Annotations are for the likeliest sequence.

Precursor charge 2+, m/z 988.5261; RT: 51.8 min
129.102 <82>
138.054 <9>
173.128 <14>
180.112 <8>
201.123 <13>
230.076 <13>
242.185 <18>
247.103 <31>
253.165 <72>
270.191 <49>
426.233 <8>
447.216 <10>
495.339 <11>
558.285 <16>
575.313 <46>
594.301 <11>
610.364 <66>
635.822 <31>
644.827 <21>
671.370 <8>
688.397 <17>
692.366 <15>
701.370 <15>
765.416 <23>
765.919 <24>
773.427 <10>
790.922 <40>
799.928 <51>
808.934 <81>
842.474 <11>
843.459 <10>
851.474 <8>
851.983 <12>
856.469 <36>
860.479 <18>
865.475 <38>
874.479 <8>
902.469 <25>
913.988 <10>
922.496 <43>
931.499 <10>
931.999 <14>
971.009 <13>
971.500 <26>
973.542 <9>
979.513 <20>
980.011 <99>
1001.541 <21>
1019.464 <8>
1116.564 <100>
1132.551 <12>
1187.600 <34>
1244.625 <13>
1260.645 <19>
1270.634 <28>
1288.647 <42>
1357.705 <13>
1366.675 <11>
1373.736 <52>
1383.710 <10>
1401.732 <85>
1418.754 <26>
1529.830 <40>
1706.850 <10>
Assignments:
* 173.128 = internal SL-CO
* 201.123 = internal SL
* 230.076 = y2-NH3
* 242.185 = internal LK
* 247.103 = y2
* 253.165 = b2-NH3
* 270.191 = b2
* 447.216 = y4
* 495.339 = b4
* 558.285 = y5-NH3
* 575.313 = y5
* 594.301 = b10++
* 610.364 = b5
* 635.822 = b11-H2O++
* 644.827 = b11++
* 671.370 = y6-NH3
* 688.397 = y6
* 692.366 = b12-H2O++
* 701.370 = b12++
* 765.416 = b13++
* 765.919 = b13++ isotope
* 773.427 = b6
* 799.928 = b14-H2O++
* 808.934 = b14++
* 842.474 = y8-H2O
* 843.459 = y8-NH3
* 856.469 = b15-H2O++
* 860.479 = y8
* 865.475 = b15++
* 874.479 = a7
* 902.469 = b7
* 913.988 = b16-NH3++
* 922.496 = b16++
* 973.542 = a8
* 979.513 = precursor-H2O++
* 980.011 = precursor-NH3++
* 1001.541 = b8
* 1116.564 = b9
* 1187.600 = b10
* 1260.645 = a11
* 1270.634 = b11-H2O
* 1288.647 = b11
* 1366.675 = y12
* 1373.736 = a12
* 1383.710 = b12-H2O
* 1401.732 = b12
* 1529.830 = b13
* 1706.850 = y15
Possible peptides:
* LRPKDYEVDATLKSLNN (confidence 0.99)
Precursor error: +0.1 ppm
Bonds covered: 14 of 16
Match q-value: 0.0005
From protein: Collagen alpha-2(I) chain (COL1A2, P08123)
Taxon: Homo sapiens

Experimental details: Sample origin: Homo sapiens. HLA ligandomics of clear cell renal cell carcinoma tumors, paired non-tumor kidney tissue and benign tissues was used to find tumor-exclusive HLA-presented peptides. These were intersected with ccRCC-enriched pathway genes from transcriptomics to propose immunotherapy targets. Experimental condition: material: tumor tissue; clinical group: clear cell renal cell carcinoma; extract: HLA class II peptides (Tü39 and L243 immunoprecipitation). No protease step here; the peptides were measured undigested. Which instrument and fragmentation? LTQ Orbitrap and HCD.